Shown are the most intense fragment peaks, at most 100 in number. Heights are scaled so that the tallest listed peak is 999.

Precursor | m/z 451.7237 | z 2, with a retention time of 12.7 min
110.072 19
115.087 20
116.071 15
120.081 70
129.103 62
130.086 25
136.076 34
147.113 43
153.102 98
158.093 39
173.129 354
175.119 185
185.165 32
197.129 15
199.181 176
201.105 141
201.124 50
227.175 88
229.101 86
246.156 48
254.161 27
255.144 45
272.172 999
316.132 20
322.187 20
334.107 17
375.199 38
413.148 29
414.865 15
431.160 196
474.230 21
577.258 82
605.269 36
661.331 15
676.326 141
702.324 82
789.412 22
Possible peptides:
#1 SLPMSDPR (confident, 98%)
PTMs: none
Error: +0.1 ppm
Bond coverage: 5 of 7
Measured neutral mass: 901.433 Da
Residues the ladder does not order: S1-L2, S5-D6
Fragment annotation:
y1-NH3: 158.09
a2: 173.13
y1: 175.12
int(PM-CO): 201.11
b2: 201.12
int(PM): 229.10
y2-H2O: 254.16
y2-NH3: 255.14
y2: 272.17
int(PMS): 316.13
int(MSD): 334.11
int(PMSD): 431.16
y4: 474.23
y5: 605.27
y6: 702.32

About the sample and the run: Enzyme: trypsin. The measurements were made on Q Exactive.